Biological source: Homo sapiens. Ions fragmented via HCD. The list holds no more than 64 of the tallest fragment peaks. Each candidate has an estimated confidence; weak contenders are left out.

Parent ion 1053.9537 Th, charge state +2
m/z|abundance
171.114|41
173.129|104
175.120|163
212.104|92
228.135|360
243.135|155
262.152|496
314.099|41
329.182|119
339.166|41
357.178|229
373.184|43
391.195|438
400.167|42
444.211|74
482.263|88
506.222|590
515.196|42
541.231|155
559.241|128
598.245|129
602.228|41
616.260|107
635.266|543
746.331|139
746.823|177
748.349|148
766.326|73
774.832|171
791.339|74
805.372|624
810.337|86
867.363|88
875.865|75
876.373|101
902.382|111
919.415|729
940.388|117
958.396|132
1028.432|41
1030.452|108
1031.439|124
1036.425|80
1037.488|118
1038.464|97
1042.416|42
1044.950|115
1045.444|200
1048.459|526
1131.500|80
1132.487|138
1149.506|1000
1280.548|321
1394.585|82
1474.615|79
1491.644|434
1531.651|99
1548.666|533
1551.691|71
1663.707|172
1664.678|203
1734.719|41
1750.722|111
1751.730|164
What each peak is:
175.120  y1 +R
262.152  y2 +S
391.195  y3 +E
506.222  y4 +D
635.266  y5 +E
748.349  y6 +L
805.372  y7 +G
919.415  y8 +N
1048.459  y9 +E
1149.506  y10 +T
1280.548  y11 +M
1394.585  y12 +N
1491.644  y13 +P
746.331  y13++
1548.666  y14 +G
774.832  y14++
1663.707  y15 +D
1750.722  y16 +S
875.865  y16++
940.388  y17++ +E
228.135  b3 +GGL
357.178  b4 +E
444.211  b5 +S
559.241  b6 +D
616.260  b7 +G
958.396  b10 +PNM
373.184  y3-H2O
902.382  y8-NH3
1030.452  y9-H2O
1031.439  y9-NH3
1131.500  y10-H2O
1132.487  y10-NH3
1474.615  y13-NH3
1531.651  y14-NH3
766.326  y14-NH3++
339.166  b4-H2O
541.231  b6-H2O
598.245  b7-H2O
810.337  b9-NH3
1042.416  b11-NH3
329.182  a4
1044.950  p-H2O++
1045.444  p-NH3++
171.114  int(GL)
212.104  int(PN)
243.135  int(LE)
400.167  int(GPNM)
876.373  y16++ isotope
1751.730  y16 isotope
Candidate: GGLESDGPNMTENGLEDESR
Confidence: 99%
Other possibilities: -
Molecular formula: C82H131N25O38S; Calculated monoisotopic mass: 2105.8808 Da; Bond coverage: 17 of 19; From protein: RNA-binding protein FXR2 (FXR2, P51116); Protein positions: 562-581; Species: Homo sapiens; Precursor neutral mass: 2105.893 Da; Order not fixed by the main ion series: G1-L3